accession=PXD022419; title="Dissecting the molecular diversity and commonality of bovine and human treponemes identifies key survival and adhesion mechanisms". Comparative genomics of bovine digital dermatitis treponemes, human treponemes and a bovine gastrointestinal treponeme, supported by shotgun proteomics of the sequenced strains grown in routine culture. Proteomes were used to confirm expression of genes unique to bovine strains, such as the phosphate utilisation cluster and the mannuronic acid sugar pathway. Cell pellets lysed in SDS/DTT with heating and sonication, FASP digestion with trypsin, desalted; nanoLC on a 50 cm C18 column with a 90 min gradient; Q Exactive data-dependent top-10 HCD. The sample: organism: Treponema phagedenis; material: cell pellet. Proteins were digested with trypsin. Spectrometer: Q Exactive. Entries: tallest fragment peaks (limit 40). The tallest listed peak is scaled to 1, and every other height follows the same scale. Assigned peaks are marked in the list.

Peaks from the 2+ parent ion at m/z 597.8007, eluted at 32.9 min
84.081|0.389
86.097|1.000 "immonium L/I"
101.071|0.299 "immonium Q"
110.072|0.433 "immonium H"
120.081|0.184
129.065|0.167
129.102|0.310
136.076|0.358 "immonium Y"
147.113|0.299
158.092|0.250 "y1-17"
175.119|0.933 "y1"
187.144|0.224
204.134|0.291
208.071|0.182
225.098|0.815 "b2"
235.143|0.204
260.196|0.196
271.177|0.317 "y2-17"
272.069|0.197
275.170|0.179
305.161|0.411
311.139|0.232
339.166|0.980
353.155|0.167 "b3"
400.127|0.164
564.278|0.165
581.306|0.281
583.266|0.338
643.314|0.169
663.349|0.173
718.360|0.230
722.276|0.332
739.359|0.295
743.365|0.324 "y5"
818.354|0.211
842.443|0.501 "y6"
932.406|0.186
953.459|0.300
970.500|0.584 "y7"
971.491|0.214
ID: SHQVYEYLR (99%)
Monoisotopic mass: 1193.5829 Da
Precursor mass error: +3.3 ppm
Intensity explained: 44%
Cleavages seen: 4 of 8
Precursor neutral mass: 1193.587 Da